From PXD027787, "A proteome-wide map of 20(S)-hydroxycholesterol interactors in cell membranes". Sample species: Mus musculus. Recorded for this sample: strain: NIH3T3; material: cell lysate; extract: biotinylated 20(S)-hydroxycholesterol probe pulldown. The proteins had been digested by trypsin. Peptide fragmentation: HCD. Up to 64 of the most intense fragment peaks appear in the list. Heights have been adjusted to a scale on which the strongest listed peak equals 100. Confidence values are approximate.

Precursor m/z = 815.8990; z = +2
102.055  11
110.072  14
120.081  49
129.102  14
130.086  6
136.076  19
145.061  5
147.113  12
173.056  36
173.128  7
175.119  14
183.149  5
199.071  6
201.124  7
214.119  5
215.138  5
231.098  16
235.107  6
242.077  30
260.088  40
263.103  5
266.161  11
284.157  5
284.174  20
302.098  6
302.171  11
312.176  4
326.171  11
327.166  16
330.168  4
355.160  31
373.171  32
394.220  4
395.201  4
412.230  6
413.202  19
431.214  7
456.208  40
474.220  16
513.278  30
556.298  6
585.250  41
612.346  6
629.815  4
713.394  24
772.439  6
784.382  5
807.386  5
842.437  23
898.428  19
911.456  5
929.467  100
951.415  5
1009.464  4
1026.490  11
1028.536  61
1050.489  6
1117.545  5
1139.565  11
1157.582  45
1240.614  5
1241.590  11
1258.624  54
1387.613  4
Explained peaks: 102.055 = immonium E, 110.072 = immonium H, 129.102 = y1-H2O, 130.086 = y1-NH3, 145.061 = a1, 147.113 = y1, 173.056 = b1, 173.128 = int. SL-CO, 201.124 = int. SL, 215.138 = int. LT, 231.098 = int. TE, 242.077 = b2-H2O, 260.088 = b2, 266.161 = y2-H2O, 284.174 = y2, 302.171 = int. SLT, 330.168 = int. TEV, 355.160 = b3-H2O, 373.171 = b3, 394.220 = y3-H2O, 395.201 = y3-NH3, 412.230 = y3, 431.214 = int. SLTE, 456.208 = b4-H2O, 474.220 = b4, 513.278 = y4, 585.250 = b5-H2O, 612.346 = y5, 629.815 = y11 2+, 713.394 = y6, 807.386 = precursor-NH3 2+, 842.437 = y7, 911.456 = y8-H2O, 929.467 = y8, 1028.536 = y9, 1139.565 = y10-H2O, 1157.582 = y10, 1240.614 = y11-H2O, 1241.590 = y11-NH3, 1258.624 = y11
First choice: [Carbamyl]-ESLTEVSETVTQHK
Probability correct: 0.90
Cleavages seen: 13 of 13
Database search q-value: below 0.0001
Protein: Reticulon-4 (Rtn4, Q99P72)
Precursor neutral mass: 1629.783 Da
Stretches of unproven order: none